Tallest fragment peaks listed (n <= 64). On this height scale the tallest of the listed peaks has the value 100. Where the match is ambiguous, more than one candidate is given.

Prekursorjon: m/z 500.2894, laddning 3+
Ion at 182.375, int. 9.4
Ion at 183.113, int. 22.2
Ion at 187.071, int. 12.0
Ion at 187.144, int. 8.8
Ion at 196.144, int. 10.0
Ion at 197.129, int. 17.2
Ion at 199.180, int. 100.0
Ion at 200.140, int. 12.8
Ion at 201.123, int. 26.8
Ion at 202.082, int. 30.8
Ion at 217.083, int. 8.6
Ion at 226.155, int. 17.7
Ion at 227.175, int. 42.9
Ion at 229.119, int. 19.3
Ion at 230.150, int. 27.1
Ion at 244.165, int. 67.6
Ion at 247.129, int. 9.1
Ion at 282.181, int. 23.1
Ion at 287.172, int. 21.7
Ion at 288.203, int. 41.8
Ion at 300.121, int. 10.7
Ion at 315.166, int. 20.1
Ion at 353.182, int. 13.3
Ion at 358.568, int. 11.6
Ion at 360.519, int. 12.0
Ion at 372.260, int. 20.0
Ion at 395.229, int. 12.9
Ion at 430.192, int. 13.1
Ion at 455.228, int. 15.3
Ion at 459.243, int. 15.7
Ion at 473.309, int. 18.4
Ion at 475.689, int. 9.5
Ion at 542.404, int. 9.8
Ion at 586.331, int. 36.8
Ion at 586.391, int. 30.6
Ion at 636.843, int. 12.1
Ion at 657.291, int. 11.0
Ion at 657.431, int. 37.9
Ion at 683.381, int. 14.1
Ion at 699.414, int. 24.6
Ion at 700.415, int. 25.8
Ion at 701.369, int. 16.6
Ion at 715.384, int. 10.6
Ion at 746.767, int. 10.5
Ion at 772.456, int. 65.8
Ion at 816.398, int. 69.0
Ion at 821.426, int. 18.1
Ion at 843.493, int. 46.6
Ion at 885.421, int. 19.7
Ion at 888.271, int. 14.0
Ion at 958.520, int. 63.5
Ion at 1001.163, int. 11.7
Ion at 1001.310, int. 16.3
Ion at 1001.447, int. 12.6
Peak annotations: 244.165 is y2, 372.260 is y3, 473.309 is y4, 586.391 is y5, 657.431 is y6, 772.456 is y7, 843.493 is y8, 958.520 is y9, 636.843 is y13^2, 227.175 is b2, 226.155 is y2-H2O, 199.180 is a2, 202.082 is internal SGG, 315.166 is internal LSGG
Best match: ILSGGIDAN[Deamidated]ALTKPK
Estimated confidence: 0.99
Close rivals: nothing close
Modifications: deamidation on N9
Molecular formula: C66H115N17O22
Calculated mass: 1497.8403 Da
Explained intensity: 45%
Backbone bonds with an ion: 9 of 14
Source protein: Transcription termination factor Rho (rho, Q8KFQ8)
Observed mass: 1497.846 Da
Order not shown by the fragments: S3-I6, P14-K15

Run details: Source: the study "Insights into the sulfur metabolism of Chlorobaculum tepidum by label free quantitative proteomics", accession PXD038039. Species: Chlorobaculum tepidum TLS. Sample details: material: whole cell lysate; time: 20 hours post incubation. Digestion was done with trypsin. The technique used to fragment the peptides was HCD.